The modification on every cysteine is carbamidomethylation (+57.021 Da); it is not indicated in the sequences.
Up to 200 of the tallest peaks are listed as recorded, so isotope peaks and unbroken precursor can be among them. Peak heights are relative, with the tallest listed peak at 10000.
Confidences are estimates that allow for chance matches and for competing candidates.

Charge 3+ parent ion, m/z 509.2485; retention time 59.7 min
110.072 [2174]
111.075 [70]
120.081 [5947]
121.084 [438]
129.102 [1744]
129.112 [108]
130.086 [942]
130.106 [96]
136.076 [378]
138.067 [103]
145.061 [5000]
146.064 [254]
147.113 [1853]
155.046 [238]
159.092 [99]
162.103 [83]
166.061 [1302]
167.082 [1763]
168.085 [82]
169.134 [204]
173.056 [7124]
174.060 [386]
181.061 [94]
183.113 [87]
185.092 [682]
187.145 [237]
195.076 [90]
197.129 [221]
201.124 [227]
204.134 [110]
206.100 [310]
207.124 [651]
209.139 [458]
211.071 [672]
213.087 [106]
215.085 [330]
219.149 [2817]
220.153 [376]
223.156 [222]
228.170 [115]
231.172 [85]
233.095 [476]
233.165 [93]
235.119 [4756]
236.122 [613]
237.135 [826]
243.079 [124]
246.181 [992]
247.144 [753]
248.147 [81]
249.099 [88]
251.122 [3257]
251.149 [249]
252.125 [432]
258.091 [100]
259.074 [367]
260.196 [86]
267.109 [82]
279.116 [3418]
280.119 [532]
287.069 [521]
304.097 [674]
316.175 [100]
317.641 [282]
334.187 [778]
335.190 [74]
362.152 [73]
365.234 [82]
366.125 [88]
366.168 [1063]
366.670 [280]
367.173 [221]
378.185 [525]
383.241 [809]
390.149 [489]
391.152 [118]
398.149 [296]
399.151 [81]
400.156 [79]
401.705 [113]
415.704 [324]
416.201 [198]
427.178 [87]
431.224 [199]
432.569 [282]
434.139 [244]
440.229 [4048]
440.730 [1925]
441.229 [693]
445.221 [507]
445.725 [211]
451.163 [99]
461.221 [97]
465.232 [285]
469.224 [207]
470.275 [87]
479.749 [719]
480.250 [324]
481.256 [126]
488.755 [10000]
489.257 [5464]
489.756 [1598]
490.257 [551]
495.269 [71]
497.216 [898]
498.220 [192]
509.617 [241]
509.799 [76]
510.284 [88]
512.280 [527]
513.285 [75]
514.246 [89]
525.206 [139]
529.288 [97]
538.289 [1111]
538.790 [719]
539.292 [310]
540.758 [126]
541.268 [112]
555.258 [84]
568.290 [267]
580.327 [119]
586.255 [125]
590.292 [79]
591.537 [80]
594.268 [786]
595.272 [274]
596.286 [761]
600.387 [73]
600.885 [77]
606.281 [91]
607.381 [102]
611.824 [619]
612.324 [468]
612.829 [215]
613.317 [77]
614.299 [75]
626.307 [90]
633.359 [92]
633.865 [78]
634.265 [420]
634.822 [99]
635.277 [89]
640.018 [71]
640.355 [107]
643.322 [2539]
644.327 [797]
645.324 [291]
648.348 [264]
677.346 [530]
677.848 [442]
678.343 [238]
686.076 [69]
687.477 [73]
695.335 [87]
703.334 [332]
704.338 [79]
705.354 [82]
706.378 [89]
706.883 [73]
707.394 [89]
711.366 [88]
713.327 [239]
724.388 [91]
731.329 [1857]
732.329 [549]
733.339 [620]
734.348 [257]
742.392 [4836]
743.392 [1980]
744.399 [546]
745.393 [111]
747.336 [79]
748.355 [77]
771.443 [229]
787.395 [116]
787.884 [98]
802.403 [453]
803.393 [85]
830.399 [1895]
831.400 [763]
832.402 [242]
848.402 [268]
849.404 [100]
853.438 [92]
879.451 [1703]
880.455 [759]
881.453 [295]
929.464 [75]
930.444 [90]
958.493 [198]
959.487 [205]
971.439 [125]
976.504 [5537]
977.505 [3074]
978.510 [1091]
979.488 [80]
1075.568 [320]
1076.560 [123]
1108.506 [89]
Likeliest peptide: [Carbamyl]-EMFVPHVMEHVK
P(correct): 99%
Modified residues: carbamylation on the N-terminus
Elemental formula: C68H104N18O18S2
Calculated monoisotopic mass: 1524.7217 Da
Error: +1.3 ppm
Intensity explained: 80%
Backbone bonds with an ion: 11 of 11
Organism: Homo sapiens
Peaks accounted for: immonium H at 110.072; immonium H 13C at 111.075; immonium F at 120.081; immonium F 13C at 121.084; y1-H2O at 129.102; y1-NH3 at 130.086; y1-H2O 13C at 130.106; a1 at 145.061; a1 13C at 146.064; y1 at 147.113; VP-CO internal at 169.134; b1 at 173.056; b1 13C at 174.060; VP internal at 197.129; PH-CO internal at 207.124; HV-CO internal at 209.139; FV-CO internal at 219.149; FV-CO internal 13C at 220.153; y2-H2O at 228.170; PH internal at 235.119; PH internal 13C at 236.122; HV internal at 237.135; y2 at 246.181; FV internal at 247.144; FV internal 13C at 248.147; EH-H2O internal at 249.099; MF-CO internal at 251.122; MF-CO internal 13C at 252.125; EH internal at 267.109; MF internal at 279.116; MF internal 13C at 280.119; b2 at 304.097; VPH internal at 334.187; VPH internal 13C at 335.190; MFV internal at 378.185; y3 at 383.241; MEH internal at 398.149; MEH internal 13C at 399.151; y7-H2O++ at 431.224; y7++ at 440.229; y7++ 13C at 440.730; y7++ 13C2 at 441.229; b3 at 451.163; y8-H2O++ at 479.749; y8-H2O++ 13C at 480.250; FVPH internal at 481.256; y8++ at 488.755; y8++ 13C at 489.257; y8++ 13C2 at 489.756; y8++ 13C3 at 490.257; HVME internal at 497.216; HVME internal 13C at 498.220; y4 at 512.280; y4 13C at 513.285; y9-H2O++ at 529.288; y9++ at 538.289; y9++ 13C at 538.790; y9++ 13C2 at 539.292; PHVME internal at 594.268; PHVME internal 13C at 595.272; y10++ at 611.824; y10++ 13C at 612.324; y10++ 13C2 at 612.829; y5 at 643.322; y5 13C at 644.327; y11++ at 677.346; y11++ 13C at 677.848; y6-H2O at 724.388; PHVMEH internal at 731.329; PHVMEH internal 13C at 732.329; y6 at 742.392; y6 13C at 743.392; y6 13C2 at 744.399; y7 at 879.451; y7 13C at 880.455; y7 13C2 at 881.453; y8-H2O at 958.493; y8 at 976.504; y8 13C at 977.505; y8 13C2 at 978.510; y9 at 1075.568

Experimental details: The specimen is from Homo sapiens. Sample conditions: strain: U2OS; treatment: hydroxyurea; time: 24 h; extract: His10-SUMO-2 conjugate purification (denaturing). Enzymatic digestion was performed using trypsin. Fragmentation by HCD.